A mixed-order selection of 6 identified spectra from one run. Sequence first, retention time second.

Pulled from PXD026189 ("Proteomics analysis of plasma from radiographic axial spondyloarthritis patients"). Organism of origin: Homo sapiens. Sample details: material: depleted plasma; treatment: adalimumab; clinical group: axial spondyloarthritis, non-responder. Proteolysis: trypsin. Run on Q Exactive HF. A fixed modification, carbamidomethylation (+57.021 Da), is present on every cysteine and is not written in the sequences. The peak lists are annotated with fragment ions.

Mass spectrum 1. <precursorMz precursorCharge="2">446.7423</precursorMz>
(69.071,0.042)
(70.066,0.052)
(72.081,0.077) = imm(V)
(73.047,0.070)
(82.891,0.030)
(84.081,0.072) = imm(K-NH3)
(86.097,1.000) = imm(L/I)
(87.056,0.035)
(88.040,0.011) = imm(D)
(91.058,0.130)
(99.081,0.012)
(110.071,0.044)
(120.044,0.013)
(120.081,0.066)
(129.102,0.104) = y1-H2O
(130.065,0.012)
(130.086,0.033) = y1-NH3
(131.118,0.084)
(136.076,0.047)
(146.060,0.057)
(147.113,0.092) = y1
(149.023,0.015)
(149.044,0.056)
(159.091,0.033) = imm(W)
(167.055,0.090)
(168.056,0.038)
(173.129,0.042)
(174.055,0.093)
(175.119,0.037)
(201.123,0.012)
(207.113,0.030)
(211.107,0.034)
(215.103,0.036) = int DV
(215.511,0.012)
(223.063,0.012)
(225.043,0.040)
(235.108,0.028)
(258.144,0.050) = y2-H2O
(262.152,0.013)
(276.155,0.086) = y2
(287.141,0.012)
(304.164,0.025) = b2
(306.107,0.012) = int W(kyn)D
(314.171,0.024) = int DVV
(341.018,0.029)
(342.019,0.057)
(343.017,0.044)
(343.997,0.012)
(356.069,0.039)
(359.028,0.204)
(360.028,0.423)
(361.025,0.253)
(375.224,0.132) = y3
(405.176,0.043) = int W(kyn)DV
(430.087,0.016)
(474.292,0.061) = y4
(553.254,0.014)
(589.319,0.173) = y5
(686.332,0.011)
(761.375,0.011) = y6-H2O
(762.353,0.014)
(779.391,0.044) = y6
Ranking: {"IW(kyn)DVVEK": "probable"}
Elution time: 42.6 minutes

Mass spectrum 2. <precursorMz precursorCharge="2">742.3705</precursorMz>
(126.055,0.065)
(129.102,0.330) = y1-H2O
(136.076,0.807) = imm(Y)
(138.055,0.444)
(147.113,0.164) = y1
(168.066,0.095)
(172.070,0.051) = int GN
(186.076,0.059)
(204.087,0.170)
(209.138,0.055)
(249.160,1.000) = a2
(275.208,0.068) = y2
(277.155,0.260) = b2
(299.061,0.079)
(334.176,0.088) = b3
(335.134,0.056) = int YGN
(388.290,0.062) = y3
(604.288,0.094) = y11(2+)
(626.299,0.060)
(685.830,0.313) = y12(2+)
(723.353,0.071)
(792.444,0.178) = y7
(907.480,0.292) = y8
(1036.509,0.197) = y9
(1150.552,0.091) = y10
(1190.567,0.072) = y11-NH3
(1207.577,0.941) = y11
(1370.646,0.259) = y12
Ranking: {"IYGNQ(deam)DTSSQ(deam)LKK": "confident"}
Elution time: 20.7 minutes

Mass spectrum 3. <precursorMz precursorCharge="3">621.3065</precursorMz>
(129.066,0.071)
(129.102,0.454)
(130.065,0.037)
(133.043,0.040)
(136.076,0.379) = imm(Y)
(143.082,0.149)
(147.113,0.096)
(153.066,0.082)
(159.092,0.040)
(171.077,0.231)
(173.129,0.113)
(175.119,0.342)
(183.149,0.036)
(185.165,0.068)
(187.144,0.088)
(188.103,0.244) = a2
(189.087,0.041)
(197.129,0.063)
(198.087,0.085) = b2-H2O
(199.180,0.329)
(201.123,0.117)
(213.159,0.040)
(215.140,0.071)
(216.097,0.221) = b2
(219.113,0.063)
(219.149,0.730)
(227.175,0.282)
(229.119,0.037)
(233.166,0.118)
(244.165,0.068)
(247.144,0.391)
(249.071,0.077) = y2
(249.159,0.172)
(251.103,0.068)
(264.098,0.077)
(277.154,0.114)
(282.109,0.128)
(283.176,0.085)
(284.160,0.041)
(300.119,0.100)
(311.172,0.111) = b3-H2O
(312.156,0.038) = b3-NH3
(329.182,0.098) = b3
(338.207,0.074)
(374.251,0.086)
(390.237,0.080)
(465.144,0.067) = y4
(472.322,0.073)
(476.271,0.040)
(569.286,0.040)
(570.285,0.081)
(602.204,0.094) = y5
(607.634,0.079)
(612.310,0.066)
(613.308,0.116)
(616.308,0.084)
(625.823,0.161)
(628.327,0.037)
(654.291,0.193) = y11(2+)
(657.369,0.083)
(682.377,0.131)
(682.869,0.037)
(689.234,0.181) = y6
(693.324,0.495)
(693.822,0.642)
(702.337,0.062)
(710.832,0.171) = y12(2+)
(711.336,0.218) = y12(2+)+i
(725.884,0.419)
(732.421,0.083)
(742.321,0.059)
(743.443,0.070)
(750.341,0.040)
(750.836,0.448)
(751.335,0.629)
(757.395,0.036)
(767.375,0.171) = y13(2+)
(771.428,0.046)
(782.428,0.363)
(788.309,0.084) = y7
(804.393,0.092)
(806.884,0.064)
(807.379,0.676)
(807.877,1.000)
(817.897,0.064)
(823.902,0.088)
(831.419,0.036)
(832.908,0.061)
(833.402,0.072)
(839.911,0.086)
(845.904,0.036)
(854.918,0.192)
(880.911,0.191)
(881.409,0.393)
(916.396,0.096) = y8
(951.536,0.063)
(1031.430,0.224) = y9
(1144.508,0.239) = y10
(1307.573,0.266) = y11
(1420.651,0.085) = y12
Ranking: {"NTLIIYLDKVSHSEDD": "probable"}
Elution time: 69.2 minutes

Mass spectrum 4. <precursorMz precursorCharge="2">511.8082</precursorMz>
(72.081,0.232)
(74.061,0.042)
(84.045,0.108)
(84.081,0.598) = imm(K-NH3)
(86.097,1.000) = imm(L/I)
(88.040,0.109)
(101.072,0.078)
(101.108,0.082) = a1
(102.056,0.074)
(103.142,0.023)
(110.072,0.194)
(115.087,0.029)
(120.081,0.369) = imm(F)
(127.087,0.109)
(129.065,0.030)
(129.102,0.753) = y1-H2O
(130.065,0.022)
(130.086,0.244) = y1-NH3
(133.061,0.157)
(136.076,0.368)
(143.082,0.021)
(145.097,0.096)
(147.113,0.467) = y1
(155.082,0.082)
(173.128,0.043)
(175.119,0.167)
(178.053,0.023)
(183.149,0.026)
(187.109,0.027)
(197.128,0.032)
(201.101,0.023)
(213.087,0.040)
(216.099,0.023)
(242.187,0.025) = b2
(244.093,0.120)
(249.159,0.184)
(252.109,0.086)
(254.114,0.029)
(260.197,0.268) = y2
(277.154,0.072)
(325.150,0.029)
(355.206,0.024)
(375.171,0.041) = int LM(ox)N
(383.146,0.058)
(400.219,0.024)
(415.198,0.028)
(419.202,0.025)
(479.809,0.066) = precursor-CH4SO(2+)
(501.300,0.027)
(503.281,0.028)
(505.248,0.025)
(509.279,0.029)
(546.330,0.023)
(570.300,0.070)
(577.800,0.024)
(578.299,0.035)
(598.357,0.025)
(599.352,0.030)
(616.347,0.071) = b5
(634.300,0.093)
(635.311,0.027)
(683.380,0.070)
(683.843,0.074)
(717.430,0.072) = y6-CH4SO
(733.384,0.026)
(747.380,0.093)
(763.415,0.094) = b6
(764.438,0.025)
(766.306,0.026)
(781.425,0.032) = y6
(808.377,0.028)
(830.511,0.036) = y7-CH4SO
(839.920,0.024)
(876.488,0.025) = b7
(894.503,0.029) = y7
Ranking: {"KLM(ox)NIFLK": "confident"}
Elution time: 39.2 minutes

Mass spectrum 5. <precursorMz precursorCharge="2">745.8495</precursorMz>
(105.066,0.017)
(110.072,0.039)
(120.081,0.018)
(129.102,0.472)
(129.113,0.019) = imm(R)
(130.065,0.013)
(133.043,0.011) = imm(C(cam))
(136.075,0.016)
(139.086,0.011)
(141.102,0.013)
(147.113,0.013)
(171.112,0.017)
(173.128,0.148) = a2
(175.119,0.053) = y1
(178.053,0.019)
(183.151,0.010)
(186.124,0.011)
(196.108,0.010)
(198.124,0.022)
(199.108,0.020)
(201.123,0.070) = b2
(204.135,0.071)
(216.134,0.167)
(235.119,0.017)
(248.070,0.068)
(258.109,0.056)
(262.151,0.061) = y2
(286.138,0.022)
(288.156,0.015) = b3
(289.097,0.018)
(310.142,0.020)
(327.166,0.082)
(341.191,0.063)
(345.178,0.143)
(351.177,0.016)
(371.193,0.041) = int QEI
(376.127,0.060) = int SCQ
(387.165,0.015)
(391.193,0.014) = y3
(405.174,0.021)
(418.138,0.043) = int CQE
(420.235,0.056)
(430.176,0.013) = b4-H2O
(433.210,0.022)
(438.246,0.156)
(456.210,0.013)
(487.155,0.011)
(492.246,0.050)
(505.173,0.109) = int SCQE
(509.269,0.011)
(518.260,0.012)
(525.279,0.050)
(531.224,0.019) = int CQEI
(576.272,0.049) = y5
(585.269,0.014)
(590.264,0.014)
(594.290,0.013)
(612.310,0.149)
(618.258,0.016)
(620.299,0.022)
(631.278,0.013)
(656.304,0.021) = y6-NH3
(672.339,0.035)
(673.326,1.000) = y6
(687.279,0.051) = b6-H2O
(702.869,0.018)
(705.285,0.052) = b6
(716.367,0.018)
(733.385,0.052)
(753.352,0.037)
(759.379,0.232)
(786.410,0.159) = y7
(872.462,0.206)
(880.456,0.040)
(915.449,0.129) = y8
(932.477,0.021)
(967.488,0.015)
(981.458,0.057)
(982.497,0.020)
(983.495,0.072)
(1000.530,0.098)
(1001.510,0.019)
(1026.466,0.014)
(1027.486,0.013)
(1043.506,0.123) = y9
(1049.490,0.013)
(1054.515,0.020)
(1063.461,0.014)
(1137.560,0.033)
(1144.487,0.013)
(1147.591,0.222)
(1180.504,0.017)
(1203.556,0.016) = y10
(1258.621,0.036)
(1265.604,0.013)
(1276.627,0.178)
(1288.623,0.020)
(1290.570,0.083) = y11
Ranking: {"SISCQEIPGQQ(deam)SR": "probable"}
Elution time: 31.6 minutes

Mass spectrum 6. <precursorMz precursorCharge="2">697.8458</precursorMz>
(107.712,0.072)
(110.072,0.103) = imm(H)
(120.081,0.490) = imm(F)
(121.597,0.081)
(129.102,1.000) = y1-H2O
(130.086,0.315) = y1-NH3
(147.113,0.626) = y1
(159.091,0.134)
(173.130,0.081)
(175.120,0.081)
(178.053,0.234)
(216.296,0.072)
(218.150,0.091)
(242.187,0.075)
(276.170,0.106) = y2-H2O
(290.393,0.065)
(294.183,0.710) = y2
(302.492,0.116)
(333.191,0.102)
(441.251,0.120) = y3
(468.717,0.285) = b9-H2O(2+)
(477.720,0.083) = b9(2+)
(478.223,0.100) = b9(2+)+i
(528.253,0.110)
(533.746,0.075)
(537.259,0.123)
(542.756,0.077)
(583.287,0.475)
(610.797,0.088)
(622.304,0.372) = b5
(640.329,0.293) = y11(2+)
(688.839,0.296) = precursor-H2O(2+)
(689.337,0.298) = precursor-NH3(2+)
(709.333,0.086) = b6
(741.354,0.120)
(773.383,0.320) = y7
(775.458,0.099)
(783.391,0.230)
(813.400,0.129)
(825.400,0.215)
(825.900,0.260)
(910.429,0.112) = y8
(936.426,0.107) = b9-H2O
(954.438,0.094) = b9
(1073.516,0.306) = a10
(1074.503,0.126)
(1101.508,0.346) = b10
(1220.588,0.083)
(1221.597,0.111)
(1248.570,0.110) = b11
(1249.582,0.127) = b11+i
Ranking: {"N(deam)RNVHSGSTFFK": "probable", "NRN(deam)VHSGSTFFK": "unlikely"}
Elution time: 21.2 minutes